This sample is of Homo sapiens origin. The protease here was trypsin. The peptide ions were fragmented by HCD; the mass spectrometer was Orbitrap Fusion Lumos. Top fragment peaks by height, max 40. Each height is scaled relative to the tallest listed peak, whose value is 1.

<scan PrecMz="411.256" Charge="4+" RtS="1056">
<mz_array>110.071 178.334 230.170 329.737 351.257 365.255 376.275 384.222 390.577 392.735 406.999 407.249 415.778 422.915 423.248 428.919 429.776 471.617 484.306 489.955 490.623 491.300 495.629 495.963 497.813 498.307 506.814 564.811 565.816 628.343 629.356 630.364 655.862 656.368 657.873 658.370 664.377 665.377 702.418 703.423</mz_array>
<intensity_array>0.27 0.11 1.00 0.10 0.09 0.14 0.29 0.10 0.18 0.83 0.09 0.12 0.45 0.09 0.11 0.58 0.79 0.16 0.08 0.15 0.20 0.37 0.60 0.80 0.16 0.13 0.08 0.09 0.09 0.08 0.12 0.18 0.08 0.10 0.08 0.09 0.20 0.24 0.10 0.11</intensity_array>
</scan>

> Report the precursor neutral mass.
Neutral mass = 4 × (m/z − 1.00728) = 1640.995 Da.

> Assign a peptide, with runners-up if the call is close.
[+229.1629]-AK[+229.1629]AEHRDK[+229.1629] (99%)

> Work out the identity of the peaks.
110.07 (H immonium), 230.17 (cleaved tag), 329.74 (b2++), 365.26 (b3++), 376.28 (y1), 384.22 (y4-NH3++), 392.74 (y4++), 407.00 (precursor-NH3++++), 407.25 (precursor-NH3++++ isotope), 422.92 (b7+++), 423.25 (b7+++ isotope), 429.78 (b4++), 491.30 (y2), 498.31 (b5++)

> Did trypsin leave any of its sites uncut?
The missed-cleavage count is 2, with no cut after K2 and R6.

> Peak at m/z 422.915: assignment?
You are looking at b7+++ at m/z 422.915, which corresponds to the first 7 residues (AKAEHRD), charge 3+.

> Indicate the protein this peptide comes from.
Calpastatin (CAST, P20810), residues 599 to 606.